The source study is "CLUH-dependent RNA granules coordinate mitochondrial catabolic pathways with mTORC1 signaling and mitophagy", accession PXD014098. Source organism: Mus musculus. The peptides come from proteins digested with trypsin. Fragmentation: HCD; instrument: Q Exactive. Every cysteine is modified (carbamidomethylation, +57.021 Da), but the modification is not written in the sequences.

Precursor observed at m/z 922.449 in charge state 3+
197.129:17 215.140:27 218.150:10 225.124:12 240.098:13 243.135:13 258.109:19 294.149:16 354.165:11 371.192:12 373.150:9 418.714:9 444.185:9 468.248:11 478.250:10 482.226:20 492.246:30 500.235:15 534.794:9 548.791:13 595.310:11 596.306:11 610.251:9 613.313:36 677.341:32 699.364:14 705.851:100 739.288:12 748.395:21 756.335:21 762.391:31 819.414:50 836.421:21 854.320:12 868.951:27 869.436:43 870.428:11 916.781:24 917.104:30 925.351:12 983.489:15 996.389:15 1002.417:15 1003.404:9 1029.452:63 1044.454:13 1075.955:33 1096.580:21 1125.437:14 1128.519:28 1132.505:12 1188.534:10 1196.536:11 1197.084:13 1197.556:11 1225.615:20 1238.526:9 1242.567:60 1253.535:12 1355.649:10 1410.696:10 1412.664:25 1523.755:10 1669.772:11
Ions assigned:
* 215.140 = int IE-CO
* 218.150 = y2
* 225.124 = int IE-H2O
* 240.098 = int EQ-H2O
* 243.135 = int IE
* 258.109 = int EQ
* 371.192 = int IEQ
* 373.150 = b3
* 418.714 = b7 2+
* 444.185 = b4
* 468.248 = y4
* 492.246 = b8 2+
* 548.791 = b9 2+
* 596.306 = y5
* 613.313 = b10 2+
* 677.341 = b11 2+
* 699.364 = b6
* 705.851 = b12 2+
* 756.335 = y6
* 762.391 = b13 2+
* 819.414 = b14 2+
* 836.421 = b7
* 868.951 = b15 2+
* 916.781 = p-NH3 3+
* 983.489 = b8
* 1029.452 = y8
* 1096.580 = b9
* 1128.519 = y9
* 1197.084 = y20 2+
* 1225.615 = b10
* 1242.567 = y10
* 1355.649 = y11
* 1410.696 = b12
* 1412.664 = y12
* 1669.772 = y14
Potential peptides: {"DAWAVRHFIEQGINVCLCQSYAK": "confident"}
Elemental formula: C122H185N35O35S2 | Monoisotopic mass: 2764.3214 Da | Bond coverage: 16 of 22 | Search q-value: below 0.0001 | From protein: Aspartate aminotransferase, mitochondrial (Got2, P05202) | Location: 257-279 | Organism: Mus musculus